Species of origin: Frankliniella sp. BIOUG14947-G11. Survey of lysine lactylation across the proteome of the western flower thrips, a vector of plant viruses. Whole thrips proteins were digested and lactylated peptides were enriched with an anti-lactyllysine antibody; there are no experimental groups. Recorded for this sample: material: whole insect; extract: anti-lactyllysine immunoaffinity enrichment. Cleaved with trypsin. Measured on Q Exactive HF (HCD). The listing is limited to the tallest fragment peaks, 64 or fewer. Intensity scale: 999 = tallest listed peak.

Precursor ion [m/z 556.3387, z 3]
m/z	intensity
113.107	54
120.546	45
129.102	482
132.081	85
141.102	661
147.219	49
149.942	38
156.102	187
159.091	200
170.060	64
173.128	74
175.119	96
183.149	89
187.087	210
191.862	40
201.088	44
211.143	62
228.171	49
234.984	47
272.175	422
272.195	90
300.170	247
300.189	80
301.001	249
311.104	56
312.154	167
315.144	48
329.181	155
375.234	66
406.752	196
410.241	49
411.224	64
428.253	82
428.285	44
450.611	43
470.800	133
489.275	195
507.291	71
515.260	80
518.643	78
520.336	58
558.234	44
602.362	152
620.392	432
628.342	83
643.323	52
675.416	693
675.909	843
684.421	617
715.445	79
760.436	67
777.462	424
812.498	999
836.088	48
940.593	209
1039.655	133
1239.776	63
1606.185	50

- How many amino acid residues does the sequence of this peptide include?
  Number of residues: 13.

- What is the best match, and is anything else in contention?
  LWQK(lac)VKPLLNVTR (prob. 90%)

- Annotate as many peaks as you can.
  y1 +R at 175.119; y3 +VT at 375.234; y4 +N at 489.275; y5 +L at 602.362; y6 +L at 715.445; y7 +P at 812.498; y7(2+) at 406.752; y8 +K at 940.593; y8(2+) at 470.800; y9 +V at 1039.655; y9(2+) at 520.336; y10 +K(lac) at 1239.776; y10(2+) at 620.392; y11(2+) +Q at 684.421; y12(2+) +W at 777.462; y12(3+) at 518.643; b2 +LW at 300.170; b4 +QK(lac) at 628.342; b6(2+) +VK at 428.253; y11-H2O(2+) at 675.416; y11-NH3(2+) at 675.909; a2 at 272.175; internal PL-CO at 183.149; internal PL at 211.143; internal VK at 228.171; internal K(lac)V-CO at 272.195; internal K(lac)V at 300.189; internal WQ at 315.144; internal QK(lac) at 329.181; internal K(lac)VK at 428.285; internal WQK(lac) at 515.260; Imm-W at 159.091